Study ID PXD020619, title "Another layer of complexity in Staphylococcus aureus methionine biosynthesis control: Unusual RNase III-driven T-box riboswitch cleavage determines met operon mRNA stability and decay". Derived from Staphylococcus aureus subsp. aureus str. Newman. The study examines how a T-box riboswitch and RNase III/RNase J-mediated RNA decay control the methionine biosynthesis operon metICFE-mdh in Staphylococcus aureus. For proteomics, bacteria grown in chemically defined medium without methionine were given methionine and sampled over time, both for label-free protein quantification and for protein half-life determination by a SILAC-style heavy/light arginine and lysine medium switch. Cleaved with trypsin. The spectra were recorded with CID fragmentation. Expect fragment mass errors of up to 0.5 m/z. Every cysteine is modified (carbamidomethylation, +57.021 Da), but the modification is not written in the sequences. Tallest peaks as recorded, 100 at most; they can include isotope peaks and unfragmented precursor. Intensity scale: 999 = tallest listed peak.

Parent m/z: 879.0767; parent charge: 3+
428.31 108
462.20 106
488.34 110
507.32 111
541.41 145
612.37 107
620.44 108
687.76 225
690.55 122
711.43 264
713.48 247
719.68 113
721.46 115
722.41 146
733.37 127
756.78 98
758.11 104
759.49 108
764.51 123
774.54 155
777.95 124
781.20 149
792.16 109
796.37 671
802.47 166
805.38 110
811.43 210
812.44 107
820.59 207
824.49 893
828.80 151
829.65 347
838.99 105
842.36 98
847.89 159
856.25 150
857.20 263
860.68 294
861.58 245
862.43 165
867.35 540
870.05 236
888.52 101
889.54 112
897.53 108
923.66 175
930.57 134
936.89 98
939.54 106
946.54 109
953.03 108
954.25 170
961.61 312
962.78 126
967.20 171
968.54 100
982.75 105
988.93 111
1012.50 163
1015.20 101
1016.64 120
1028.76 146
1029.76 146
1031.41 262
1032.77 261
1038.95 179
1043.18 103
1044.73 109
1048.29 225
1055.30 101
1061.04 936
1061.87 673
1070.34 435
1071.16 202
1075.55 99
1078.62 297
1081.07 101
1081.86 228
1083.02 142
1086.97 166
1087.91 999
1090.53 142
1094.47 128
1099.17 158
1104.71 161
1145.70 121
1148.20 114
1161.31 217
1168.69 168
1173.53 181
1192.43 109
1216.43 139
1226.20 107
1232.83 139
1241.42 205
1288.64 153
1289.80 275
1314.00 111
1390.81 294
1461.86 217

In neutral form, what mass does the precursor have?
Mass (neutral) 2634.208 Da, computed as (m/z − 1.00728) × 3.

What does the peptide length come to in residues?
The peptide has 23 residues.

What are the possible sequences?
IVEDGGHFLEEDGFETFTALQDR[+10.0083]
Reliability: 0.99

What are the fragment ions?
y3 = 428.31; y4 = 541.41; y5 = 612.37; y6 = 713.48; y7 = 860.68; y8 = 961.61; y9 = 1090.53; b9 = 968.54; b16++ = 888.52; b18++ = 1012.50; b19++ = 1048.29; b20++ = 1104.71; b21++ = 1168.69; b22++ = 1226.20; y8 13C = 962.78

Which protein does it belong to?
Hydrolase ydeN (NWMN_1722, A0A0H3KHA1), residues 161 to 183.

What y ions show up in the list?
y3, y4, y5, y6, y7, y8 and y9.

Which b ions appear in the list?
b9, b16, b18, b19, b20, b21 and b22.

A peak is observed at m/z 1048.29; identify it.
Identity of m/z 1048.29: b19++ - the first 19 residues (IVEDGGHFLEEDGFETFTA), charge 2+.